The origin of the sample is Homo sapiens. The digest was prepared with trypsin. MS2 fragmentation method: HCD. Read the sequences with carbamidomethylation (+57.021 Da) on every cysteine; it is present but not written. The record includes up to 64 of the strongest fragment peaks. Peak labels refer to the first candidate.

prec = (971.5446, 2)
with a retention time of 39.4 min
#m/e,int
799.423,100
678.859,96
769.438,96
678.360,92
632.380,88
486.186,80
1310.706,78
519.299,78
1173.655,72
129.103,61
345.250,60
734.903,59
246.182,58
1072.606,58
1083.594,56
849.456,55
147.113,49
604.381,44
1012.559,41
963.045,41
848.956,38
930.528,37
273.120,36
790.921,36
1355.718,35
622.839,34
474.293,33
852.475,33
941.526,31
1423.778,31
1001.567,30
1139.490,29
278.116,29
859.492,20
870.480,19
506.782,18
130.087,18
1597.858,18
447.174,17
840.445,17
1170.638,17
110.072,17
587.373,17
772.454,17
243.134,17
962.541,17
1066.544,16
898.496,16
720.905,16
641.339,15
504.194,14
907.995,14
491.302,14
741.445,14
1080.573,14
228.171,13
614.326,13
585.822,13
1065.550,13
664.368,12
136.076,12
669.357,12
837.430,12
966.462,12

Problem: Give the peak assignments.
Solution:
  147.113 y1
  246.182 y2
  345.250 y3
  474.293 y4
  587.373 y5
  772.454 y7
  859.492 y8
  930.528 y9
  1001.567 y10
  1072.606 y11
  1173.655 y12
  1310.706 y13
  1423.778 y14
  519.299 b5
  632.380 b6
  769.438 b7
  870.480 b8
  941.526 b9
  1012.559 b10
  506.782 b10++
  1083.594 b11
  1170.638 b12
  585.822 b12++
  614.326 b13++
  1355.718 b14
  678.360 b14++
  734.903 b15++
  1597.858 b16
  799.423 b16++
  848.956 b17++
  898.496 b18++
  129.103 y1-H2O
  130.087 y1-NH3
  228.171 y2-H2O
  852.475 b8-H2O
  669.357 b14-H2O++
  790.921 b16-NH3++
  840.445 b17-NH3++
  491.302 a5
  604.381 a6
  741.445 a7
  962.541 parent-H2O++
  963.045 parent-NH3++
  243.134 int. IE
  273.120 int. SGQ
  278.116 int. GYG
  110.072 imm H
  136.076 imm Y
  678.859 b14++ M+1
  849.456 b17++ M+1

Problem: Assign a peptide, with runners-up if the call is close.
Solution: KGYGLLHTAAASGQIEVVK 0.99